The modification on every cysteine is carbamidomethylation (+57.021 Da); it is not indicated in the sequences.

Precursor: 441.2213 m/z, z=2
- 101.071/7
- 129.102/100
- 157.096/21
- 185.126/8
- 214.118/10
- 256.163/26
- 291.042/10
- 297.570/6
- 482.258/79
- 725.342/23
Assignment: GVGADPEAR[Label:13C(6)15N(4)]
ID confidence: very strong, 99%
Explained intensity: 92%; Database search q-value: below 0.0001; Protein: Ribosomal RNA processing protein 1 homolog A (RRP1, P56182); Protein positions: 395-403; Measured neutral mass: 880.428 Da
Explained peaks:
185.13 y1 +R[Label:13C(6)15N(4)]
256.16 y2 +A
482.26 y4 +PE
725.34 y7 +GAD
157.10 b2 +GV
214.12 b3 +G
129.10 a2

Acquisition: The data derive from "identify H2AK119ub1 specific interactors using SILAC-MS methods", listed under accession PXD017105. The sample was prepared from Homo sapiens. Sample conditions: strain: HEK293T; material: nuclear extract pull-down; extract: mononucleosome pull-down, in-gel digest; bait: H2AK119ub1 mononucleosome and unmodified H2A mononucleosome mixed. The sample was digested using trypsin. Acquisition details: instrument Q Exactive, fragmentation HCD.